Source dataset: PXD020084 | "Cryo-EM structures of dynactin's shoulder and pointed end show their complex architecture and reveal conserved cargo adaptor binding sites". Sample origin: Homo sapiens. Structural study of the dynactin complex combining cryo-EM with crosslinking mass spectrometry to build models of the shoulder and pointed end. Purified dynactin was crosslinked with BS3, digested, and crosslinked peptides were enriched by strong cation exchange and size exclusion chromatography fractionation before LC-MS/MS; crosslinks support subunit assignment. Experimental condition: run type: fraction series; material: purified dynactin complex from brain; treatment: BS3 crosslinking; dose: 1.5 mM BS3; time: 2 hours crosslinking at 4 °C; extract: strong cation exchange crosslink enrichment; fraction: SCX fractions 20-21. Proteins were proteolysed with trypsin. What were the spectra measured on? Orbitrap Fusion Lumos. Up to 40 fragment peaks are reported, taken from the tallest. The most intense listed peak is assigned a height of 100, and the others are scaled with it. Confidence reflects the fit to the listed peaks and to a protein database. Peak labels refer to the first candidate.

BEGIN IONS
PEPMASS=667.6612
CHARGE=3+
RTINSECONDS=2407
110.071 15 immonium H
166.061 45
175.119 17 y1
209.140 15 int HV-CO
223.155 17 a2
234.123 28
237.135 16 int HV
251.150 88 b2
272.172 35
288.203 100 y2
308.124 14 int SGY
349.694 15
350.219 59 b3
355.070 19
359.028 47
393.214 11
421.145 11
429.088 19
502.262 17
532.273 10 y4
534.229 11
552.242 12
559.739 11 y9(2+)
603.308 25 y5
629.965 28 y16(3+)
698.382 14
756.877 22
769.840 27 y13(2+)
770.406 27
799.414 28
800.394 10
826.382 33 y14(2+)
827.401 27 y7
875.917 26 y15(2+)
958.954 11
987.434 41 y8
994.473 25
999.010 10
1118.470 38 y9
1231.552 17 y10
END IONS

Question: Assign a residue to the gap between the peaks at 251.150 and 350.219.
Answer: Observed 99.069, residue mass 99.068, matched to valine (V).

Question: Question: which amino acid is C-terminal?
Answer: Arginine, symbol R.

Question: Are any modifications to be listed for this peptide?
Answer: Yes. Present: carbamidomethylation on C10.

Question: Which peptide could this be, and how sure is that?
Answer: {"IHVLSGYLMC(cam)SHAEDLR": "near certain, 99%"}